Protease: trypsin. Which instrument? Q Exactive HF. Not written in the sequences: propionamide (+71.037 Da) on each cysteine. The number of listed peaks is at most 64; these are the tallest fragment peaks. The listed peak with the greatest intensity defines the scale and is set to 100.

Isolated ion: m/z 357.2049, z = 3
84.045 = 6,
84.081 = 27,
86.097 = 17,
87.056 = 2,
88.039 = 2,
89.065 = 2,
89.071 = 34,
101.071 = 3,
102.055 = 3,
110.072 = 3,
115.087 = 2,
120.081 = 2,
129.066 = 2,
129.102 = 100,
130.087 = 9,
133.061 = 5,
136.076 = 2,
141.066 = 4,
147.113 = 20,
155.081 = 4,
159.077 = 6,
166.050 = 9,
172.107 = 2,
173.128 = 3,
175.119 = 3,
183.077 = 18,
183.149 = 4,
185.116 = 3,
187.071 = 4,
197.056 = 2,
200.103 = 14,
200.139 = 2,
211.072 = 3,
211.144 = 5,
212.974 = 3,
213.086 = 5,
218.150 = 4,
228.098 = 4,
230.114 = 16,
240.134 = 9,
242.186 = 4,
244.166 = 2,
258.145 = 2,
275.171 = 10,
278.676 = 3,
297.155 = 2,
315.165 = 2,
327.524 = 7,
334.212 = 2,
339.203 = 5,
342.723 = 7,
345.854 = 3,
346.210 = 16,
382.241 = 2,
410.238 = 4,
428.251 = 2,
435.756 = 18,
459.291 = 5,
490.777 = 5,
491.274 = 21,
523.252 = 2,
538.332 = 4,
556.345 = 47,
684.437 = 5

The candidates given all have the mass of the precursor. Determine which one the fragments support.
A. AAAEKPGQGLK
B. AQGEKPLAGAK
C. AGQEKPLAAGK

B.

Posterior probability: 99%
Annotation:
84.045	Imm-E-18
84.081	Imm-K-17
86.097	Imm-L/I
101.071	Imm-Q
102.055	Imm-E
129.066	AG internal
129.102	y1-18
130.087	y1-17
147.113	y1
159.077	GE-28 internal
172.107	a2
183.077	b2-17
183.149	PL-28 internal
187.071	GE internal
200.103	b2
200.139	y2-18
211.144	PL internal
218.150	y2
258.145	y3-17
275.171	y3
278.676	y6^2+
297.155	b6-18^2+
315.165	GEK internal
334.212	y7-17^2+
339.203	PLAG internal
342.723	y7^2+
346.210	y4
410.238	PLAGA internal
435.756	y9^2+
459.291	y5
490.777	y10-18^2+
491.274	y10-17^2+
556.345	y6
684.437	y7